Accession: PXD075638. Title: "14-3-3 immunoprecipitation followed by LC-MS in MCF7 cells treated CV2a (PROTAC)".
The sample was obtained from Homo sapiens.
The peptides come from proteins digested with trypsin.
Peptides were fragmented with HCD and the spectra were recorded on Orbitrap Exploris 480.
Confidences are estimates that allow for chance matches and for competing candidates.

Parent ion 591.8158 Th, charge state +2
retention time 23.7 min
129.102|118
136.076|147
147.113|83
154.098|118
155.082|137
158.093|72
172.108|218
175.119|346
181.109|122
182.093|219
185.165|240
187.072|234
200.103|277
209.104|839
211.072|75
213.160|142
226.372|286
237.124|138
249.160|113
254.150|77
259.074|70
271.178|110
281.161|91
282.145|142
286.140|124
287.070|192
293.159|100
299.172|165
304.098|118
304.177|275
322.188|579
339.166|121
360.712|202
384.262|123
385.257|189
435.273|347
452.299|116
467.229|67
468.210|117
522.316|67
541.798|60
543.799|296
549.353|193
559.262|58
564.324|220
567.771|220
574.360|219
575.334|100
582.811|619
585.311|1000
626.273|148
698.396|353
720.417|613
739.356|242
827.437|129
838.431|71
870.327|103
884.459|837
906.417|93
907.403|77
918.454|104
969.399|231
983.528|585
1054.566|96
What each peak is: y5 585.31, y8 884.46, precursor-H2O(2+) 582.81, y9 983.53, y6 698.40, y1 175.12, b2 200.10, int GE 187.07, b2-H2O 182.09, a2 172.11, b3 299.17, b3-NH3 282.15, y7 827.44, int VGE 286.14, b4-NH3 339.17, b5-NH3 468.21, a3 271.18, y5(2+) 293.16, y10 1054.57, b3-H2O 281.16, y1-NH3 158.09, b5-H2O 467.23
Matches:
1) QAVGELPQANR (confidence 99%)
Mods: none
Elemental formula: C49H83N17O17
Calculated monoisotopic mass: 1181.6153 Da
Explained intensity: 43%
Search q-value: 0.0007
Source protein: Rac GTPase-activating protein 1 (RACGAP1, Q9H0H5)
Position in protein: 460-470
Organism: Homo sapiens
Observed mass: 1181.617 Da
Specificity: one end was not made by the enzyme
Residues the ladder does not order: P7-N10